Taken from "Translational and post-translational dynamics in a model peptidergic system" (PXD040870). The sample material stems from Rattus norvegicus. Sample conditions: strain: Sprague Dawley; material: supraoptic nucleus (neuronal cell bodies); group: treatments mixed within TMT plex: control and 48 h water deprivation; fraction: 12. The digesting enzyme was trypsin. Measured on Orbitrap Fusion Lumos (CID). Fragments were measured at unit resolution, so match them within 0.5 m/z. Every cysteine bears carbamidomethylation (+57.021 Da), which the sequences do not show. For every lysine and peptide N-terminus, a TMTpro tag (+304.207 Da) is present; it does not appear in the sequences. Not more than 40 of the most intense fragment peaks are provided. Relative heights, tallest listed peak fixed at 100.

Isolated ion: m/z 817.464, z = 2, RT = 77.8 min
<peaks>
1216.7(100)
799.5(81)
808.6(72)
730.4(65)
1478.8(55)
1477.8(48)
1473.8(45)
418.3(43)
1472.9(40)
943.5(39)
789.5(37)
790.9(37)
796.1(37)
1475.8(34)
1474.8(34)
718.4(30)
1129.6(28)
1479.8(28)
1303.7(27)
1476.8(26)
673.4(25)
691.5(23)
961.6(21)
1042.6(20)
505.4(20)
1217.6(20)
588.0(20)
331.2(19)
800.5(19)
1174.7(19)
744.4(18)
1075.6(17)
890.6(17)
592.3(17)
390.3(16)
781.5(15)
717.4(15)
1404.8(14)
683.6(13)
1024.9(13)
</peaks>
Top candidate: LSSVQAANVEVGR [very high, 99%]
PTMs: only the fixed ones
Theoretical neutral mass: 1632.9120 Da
Intensity explained: 44%
Backbone bonds with an ion: 9 of 12
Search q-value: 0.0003
From protein: Microtubule-actin crosslinking factor 1 (Macf1, M9MMM9)
Species: Rattus norvegicus
Precursor neutral mass: 1632.913 Da
Peak annotations: 331.2 is y_3 | 390.3 is a_1 | 418.3 is b_1 | 505.4 is b_2 | 592.3 is b_3 | 673.4 is y_6 or b_4-H2O | 691.5 is b_4 | 744.4 is y_7 | 808.6 is p-H2O++ | 890.6 is b_6 | 943.5 is y_9 | 961.6 is b_7 | 1042.6 is y_10 | 1075.6 is b_8 | 1129.6 is y_11 | 1174.7 is b_9 | 1216.7 is y_12 | 1217.6 is y_12 isotope | 1303.7 is b_10